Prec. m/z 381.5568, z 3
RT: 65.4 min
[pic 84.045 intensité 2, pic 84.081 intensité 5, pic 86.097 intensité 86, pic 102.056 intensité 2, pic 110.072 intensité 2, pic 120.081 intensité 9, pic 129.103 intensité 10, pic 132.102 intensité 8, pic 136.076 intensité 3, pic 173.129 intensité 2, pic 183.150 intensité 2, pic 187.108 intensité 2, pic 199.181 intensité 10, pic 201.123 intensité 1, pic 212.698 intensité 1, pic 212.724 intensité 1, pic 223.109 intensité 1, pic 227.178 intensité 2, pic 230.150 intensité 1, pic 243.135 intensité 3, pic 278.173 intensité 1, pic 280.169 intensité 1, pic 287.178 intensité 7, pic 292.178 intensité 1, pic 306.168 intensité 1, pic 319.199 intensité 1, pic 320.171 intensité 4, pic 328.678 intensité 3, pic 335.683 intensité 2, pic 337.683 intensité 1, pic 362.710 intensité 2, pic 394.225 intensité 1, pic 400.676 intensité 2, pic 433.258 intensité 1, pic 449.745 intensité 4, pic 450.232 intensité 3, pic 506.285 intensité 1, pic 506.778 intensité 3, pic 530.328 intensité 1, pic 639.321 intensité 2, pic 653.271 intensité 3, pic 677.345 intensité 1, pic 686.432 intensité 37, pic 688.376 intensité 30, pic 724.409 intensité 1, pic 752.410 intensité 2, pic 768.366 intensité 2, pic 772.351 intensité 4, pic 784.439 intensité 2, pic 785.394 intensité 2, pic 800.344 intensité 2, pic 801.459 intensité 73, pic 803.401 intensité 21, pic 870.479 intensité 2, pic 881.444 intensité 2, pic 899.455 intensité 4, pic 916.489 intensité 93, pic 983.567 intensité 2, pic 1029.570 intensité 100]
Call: LLDDRRLEL (near certain)
Modifications: none; Matched intensity: 76%; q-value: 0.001; Source protein: FERM domain-containing protein 4B (FRMD4B, Q9Y2L6); Residues: 65-73; Precursor neutral mass: 1141.649 Da; Order not shown by the fragments: R6-E8
Annotation: 132.10 [y1] | 530.33 [y4] | 686.43 [y5] | 801.46 [y6] | 916.49 [y7] | 306.17 [y7(3+)] | 1029.57 [y8] | 227.18 [b2] | 506.29 [b8(2+)] | 243.14 [y2-H2O] | 784.44 [y6-NH3] | 899.46 [y7-NH3] | 449.75 [y7-H2O(2+)] | 450.23 [y7-NH3(2+)] | 506.78 [y8-NH3(2+)] | 752.41 [b6-NH3] | 199.18 [a2] | 84.05 [immonium E-H2O] | 86.10 [immonium L/I] | 102.06 [immonium E]

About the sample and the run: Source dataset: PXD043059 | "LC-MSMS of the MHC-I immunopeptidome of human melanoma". Species of origin: Homo sapiens. Sample details: extract: MHC class I immunoprecipitated peptides. No protease digestion was performed before the peptides were measured. Mass spectrometer: orbitrap.